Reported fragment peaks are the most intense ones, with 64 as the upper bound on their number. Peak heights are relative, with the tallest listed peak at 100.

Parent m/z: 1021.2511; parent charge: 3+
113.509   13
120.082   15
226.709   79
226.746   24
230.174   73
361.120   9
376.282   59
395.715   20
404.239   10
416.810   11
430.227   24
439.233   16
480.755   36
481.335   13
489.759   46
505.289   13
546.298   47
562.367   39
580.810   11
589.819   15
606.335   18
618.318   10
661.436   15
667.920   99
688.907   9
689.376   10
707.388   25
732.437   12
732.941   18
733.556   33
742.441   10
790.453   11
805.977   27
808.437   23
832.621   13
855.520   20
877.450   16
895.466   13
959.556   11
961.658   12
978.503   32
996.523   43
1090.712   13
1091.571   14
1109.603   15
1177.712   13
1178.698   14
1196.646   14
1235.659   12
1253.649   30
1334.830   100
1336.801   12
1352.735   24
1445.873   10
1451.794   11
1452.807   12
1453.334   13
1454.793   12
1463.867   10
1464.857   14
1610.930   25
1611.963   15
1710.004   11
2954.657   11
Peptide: [TMT6plex]-SSTTTTSTLSGVVFEPFEEVK[TMT6plex]K[TMT6plex]
Confidence: 99%
PTMs: a TMT 6/10/11-plex tag on the N-terminus, a TMT 6/10/11-plex tag on K21 and a TMT 6/10/11-plex tag on K22
Formula: C129[13C]12H228N27[15N]3O44
Theoretical neutral mass: 3060.6839 Da
Mass error: +15.5 ppm
Cleavages seen: 19 of 21
Precursor neutral mass: 3060.731 Da
Fragment ions:
y1+: 376.282
y2+: 733.556
y3+: 832.621
y3++: 416.810
y4+: 961.658
y4++: 481.335
y5+: 1090.712
y7+: 1334.830
y7++: 667.920
y8+: 1463.867
y8++: 732.437
y9+: 1610.930
y9++: 805.977
y10+: 1710.004
y10++: 855.520
b2+: 404.239
b3+: 505.289
b4+: 606.335
b5+: 707.388
b6+: 808.437
b7+: 895.466
b8+: 996.523
b9+: 1109.603
b10+: 1196.646
b11+: 1253.649
b12+: 1352.735
b13+: 1451.794
y8-H2O+: 1445.873
b5-H2O+: 689.376
b7-H2O+: 877.450
b8-H2O+: 978.503
b9-H2O+: 1091.571
b11-H2O+: 1235.659
internal PFEEVK[TMT6plex]: 959.556
immonium F: 120.082
cleaved tag: 230.174
y8++ M+1: 732.941
b13+ M+1: 1452.807
y8+ M+1: 1464.857

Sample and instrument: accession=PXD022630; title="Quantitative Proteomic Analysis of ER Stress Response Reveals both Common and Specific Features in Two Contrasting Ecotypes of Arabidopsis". Sample: Arabidopsis thaliana. The sample: material: whole seedlings. Digest: trypsin. The measurements used Q Exactive as the mass spectrometer and HCD for fragmentation.